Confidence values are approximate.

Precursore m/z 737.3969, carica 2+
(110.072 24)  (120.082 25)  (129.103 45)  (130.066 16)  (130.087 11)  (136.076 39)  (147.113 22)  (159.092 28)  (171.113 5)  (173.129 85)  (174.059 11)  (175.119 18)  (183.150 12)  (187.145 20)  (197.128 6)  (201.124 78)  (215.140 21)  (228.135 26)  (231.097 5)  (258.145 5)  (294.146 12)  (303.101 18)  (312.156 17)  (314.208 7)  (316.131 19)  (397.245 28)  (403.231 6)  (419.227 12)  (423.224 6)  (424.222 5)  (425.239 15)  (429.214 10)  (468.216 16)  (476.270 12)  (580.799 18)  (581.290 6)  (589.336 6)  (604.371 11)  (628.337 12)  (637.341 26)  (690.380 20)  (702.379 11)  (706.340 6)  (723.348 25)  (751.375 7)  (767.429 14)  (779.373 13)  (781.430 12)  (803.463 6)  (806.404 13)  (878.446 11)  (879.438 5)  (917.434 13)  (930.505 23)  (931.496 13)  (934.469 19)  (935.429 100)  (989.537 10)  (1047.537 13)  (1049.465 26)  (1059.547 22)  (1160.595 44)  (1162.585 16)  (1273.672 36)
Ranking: {"TVLTEYYKSLEK": "99%"}
PTMs: none | Molecular formula: C68H108N14O22 | Backbone bonds with an ion: 8 of 11 | Protein match: Bifunctional 3'-phosphoadenosine 5'-phosphosulfate synthase 1 (PAPSS1, O43252) | Species: Homo sapiens | Neutral mass: 1472.779 Da | Order taken from the database: T1-V2, S9-E11
Marked peaks:
mz,ion
173.129,a(2)
201.124,b(2)
129.103,y(1)-H2O
1160.595,y(9)
136.076,Y immonium
1273.672,y(10)
397.245,b(4)-H2O
637.341,y(10)++
930.505,y(7)
1059.547,y(8)
147.113,y(1)
580.799,y(9)++
767.429,y(6)
628.337,y(10)-H2O++
476.270,y(4)
604.371,y(5)
130.087,y(1)-NH3
314.208,b(3)
258.145,y(2)-H2O

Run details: The sample originates from Homo sapiens. Fragmentation was carried out by HCD.